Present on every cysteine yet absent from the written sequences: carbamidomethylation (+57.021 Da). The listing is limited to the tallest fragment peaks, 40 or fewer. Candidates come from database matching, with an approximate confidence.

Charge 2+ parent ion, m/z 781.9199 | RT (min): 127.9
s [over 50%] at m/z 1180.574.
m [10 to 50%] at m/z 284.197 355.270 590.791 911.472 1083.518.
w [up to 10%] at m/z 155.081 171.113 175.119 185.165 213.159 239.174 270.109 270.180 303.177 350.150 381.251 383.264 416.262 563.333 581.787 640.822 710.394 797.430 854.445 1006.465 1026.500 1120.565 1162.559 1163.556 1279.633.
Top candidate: LGLVPGDGGSFFLQR [near certain]
Modified residues: none | Elemental formula: C72H111N19O20 | Monoisotopic mass: 1561.8253 Da | Matched intensity: 96% | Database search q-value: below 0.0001
Peak labels: {"155.081": "internal PG", "171.113": "b2", "175.119": "y1", "185.165": "internal LV-CO", "213.159": "internal LV", "270.109": "internal PGD", "270.180": "internal GLV", "284.197": "b3", "303.177": "y2", "355.270": "a4", "383.264": "b4", "416.262": "y3", "563.333": "y4", "581.787": "y11-H2O²⁺", "590.791": "y11²⁺", "710.394": "y5", "797.430": "y6", "854.445": "y7", "911.472": "y8", "1026.500": "y9", "1083.518": "y10", "1162.559": "y11-H2O", "1163.556": "y11-NH3", "1180.574": "y11", "1279.633": "y12"}

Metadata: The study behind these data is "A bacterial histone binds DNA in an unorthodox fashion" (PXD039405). Conditions of this sample: organism: Bdellovibrio bacteriovorus; material: cells; extract: whole cell extract; method: Q Exactive, HCD, 120 min gradient. The protein sample was treated with trypsin for digestion. Fragmentation technique: HCD.